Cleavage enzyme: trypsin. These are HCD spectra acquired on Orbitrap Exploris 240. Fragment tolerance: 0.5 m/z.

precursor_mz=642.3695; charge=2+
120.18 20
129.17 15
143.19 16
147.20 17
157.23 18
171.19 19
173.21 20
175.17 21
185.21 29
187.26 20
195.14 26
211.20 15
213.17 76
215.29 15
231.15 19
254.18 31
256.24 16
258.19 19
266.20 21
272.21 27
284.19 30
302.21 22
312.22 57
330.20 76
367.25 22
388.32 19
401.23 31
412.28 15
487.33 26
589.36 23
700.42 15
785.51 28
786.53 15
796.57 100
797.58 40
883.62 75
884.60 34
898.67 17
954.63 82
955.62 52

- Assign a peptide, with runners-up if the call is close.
    [Acetyl]-STVASPLVVGGVR	0.99

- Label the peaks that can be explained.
  175.17 = y1 | 388.32 = y4 | 487.33 = y5 | 796.57 = y8 | 883.62 = y9 | 954.63 = y10 | 231.15 = b2 | 330.20 = b3 | 401.23 = b4 | 256.24 = y2-H2O | 213.17 = b2-H2O | 312.22 = b3-H2O | 302.21 = a3 | 884.60 = y9 iso1 | 955.62 = y10 iso1

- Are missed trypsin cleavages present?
  No, none.

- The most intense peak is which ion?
  The peak at m/z 796.57 is assigned to y8, which represents the last 8 residues (PLVVGGVR), charge 1+.

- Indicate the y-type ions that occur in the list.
  y1, y4, y5, y8, y9 and y10.